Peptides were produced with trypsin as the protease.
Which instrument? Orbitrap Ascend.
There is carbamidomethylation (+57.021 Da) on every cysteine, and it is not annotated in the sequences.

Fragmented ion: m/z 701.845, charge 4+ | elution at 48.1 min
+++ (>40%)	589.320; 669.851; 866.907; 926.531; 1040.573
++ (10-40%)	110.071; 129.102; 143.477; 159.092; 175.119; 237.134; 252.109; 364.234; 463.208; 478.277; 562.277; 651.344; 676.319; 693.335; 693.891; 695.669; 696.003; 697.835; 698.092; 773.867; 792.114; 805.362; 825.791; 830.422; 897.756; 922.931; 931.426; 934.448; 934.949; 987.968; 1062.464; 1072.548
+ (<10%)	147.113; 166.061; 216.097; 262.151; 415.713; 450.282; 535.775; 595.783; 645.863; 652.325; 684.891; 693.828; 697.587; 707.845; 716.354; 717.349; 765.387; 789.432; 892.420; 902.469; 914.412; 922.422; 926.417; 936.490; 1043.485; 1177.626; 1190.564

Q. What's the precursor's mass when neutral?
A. In daltons, 2803.351, from (m/z − 1.00728) × 4.

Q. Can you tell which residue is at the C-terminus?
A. The residue is arginine (R).

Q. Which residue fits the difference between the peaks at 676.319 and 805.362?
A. Delta = 129.043; match: glutamate (E) (residue mass 129.043).

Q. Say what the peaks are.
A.
* 159.092 = imm. W
* 175.119 = y1
* 415.713 = b7++
* 463.208 = y3
* 562.277 = y4
* 595.783 = y9++
* 652.325 = y10++
* 676.319 = y5
* 697.587 = p-NH3++++
* 697.835 = p-NH3++++ M+1
* 698.092 = p-NH3++++ M+2
* 707.845 = y11-NH3++
* 716.354 = y11++
* 773.867 = y12++
* 805.362 = y6
* 830.422 = b7
* 866.907 = y13++
* 897.756 = y21+++
* 922.422 = y14-H2O++
* 922.931 = y14-H2O++ M+1
* 931.426 = y14++
* 987.968 = y15++
* 1043.485 = y16-NH3++
* 1062.464 = y8
* 1072.548 = b9
* 1190.564 = y9

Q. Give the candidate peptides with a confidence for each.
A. ISKQNMQLEWDQLKEQENVCQR
ID confidence: 90%

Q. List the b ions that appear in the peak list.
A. b7 and b9.

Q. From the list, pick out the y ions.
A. y1, y3, y4, y5, y6, y8, y9, y10, y11, y12, y13, y14, y15 and y21.

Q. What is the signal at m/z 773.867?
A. Peak m/z 773.867 -> y12++: the last 12 residues (DQLKEQENVCQR), charge 2+.